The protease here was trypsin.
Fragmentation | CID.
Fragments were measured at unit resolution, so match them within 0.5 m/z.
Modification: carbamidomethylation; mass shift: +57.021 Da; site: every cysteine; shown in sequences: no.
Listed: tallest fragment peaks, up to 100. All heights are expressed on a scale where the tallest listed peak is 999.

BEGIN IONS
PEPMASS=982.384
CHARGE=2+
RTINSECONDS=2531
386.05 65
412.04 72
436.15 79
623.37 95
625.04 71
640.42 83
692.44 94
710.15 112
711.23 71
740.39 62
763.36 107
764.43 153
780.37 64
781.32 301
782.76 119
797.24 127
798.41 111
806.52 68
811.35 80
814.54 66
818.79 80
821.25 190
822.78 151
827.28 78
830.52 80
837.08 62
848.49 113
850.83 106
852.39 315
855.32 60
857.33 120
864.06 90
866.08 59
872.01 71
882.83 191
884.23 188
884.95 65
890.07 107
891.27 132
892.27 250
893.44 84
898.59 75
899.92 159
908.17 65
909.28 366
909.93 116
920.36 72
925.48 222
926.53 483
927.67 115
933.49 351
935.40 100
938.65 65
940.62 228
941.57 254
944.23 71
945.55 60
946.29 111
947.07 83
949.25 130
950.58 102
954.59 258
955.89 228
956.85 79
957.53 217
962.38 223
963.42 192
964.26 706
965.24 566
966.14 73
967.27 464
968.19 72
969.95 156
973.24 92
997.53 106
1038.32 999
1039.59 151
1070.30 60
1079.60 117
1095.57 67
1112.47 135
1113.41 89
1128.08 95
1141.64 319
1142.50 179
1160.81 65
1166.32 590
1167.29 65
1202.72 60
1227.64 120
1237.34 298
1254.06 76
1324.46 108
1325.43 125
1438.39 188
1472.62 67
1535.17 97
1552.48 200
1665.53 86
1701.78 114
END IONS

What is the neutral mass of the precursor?
The neutral mass is 1962.753 Da, from (m/z − 1.00728) × 2.

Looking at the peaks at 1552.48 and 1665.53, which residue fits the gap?
Here the gap is 113.05, a match for leucine or isoleucine (L/I) with its residue mass of 113.08.

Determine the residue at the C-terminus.
That is glutamate (E).

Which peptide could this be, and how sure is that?
LNALNNSAGAADDDEDDDE
Confidence in the match: high

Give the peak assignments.
852.39 = y(7); 967.27 = y(8); 1038.32 = y(9); 1166.32 = y(11); 1237.34 = y(12); 1324.46 = y(13); 1438.39 = y(14); 1552.48 = y(15); 1665.53 = y(16); 640.42 = b(6); 798.41 = b(8); 855.32 = b(9); 926.53 = b(10); 997.53 = b(11); 1112.47 = b(12); 1227.64 = b(13); 1701.78 = b(17); 949.25 = y(8)-H2O; 623.37 = b(6)-NH3; 780.37 = b(8)-H2O; 781.32 = b(8)-NH3; 1095.57 = b(12)-NH3; 973.24 = precursor-H2O++; 927.67 = b(10) M+1; 968.19 = y(8) M+1; 1113.41 = b(12) M+1; 1167.29 = y(11) M+1